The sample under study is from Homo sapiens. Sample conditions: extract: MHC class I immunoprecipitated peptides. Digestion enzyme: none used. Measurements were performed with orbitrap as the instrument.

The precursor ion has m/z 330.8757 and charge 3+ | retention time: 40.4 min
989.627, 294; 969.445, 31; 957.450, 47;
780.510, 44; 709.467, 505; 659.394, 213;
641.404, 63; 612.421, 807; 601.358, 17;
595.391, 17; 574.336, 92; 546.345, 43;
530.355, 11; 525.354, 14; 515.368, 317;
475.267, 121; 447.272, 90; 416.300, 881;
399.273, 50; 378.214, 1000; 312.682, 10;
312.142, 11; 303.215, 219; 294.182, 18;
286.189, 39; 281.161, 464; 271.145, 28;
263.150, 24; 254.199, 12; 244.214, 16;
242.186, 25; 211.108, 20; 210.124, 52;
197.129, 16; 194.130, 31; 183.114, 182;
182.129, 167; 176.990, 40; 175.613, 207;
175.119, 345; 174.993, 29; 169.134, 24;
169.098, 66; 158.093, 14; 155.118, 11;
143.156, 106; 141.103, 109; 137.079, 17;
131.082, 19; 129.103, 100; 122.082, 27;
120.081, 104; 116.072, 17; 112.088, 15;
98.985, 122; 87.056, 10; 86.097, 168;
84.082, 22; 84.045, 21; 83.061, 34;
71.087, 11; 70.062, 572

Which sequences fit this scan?
[Gln->pyro-Glu]-QVAPPVLKR
Estimated confidence: confident
Alternatives: none

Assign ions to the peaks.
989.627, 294 ?; 969.445, 31 ?; 957.450, 47 ?;
780.510, 44 y7; 709.467, 505 y6; 659.394, 213 ?;
641.404, 63 ?; 612.421, 807 y5; 601.358, 17 ?;
595.391, 17 y5-NH3; 574.336, 92 ?; 546.345, 43 ?;
530.355, 11 ?; 525.354, 14 ?; 515.368, 317 y4;
475.267, 121 ?; 447.272, 90 ?; 416.300, 881 y3;
399.273, 50 y3-NH3; 378.214, 1000 ?; 312.682, 10 ?;
312.142, 11 ?; 303.215, 219 y2; 294.182, 18 internal PPV;
286.189, 39 y2-NH3; 281.161, 464 ?; 271.145, 28 ?;
263.150, 24 ?; 254.199, 12 ?; 244.214, 16 ?;
242.186, 25 internal LK; 211.108, 20 b2; 210.124, 52 ?;
197.129, 16 internal PV; 194.130, 31 ?; 183.114, 182 a2;
182.129, 167 ?; 176.990, 40 ?; 175.613, 207 ?;
175.119, 345 y1; 174.993, 29 ?; 169.134, 24 internal PV-CO;
169.098, 66 internal AP; 158.093, 14 y1-NH3; 155.118, 11 ?;
143.156, 106 ?; 141.103, 109 internal AP-CO; 137.079, 17 ?;
131.082, 19 ?; 129.103, 100 ?; 122.082, 27 ?;
120.081, 104 ?; 116.072, 17 ?; 112.088, 15 imm. R-NH3;
98.985, 122 ?; 87.056, 10 ?; 86.097, 168 imm. L/I;
84.082, 22 imm. K-NH3; 84.045, 21 a1; 83.061, 34 ?;
71.087, 11 ?; 70.062, 572 ?

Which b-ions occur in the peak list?
b2.

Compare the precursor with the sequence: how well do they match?
Theoretical m/z 330.8747; mass error +3.1 ppm.

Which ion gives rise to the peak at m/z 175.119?
The peak at m/z 175.119 is assigned to y1, which represents the last residue (R), charge 1+.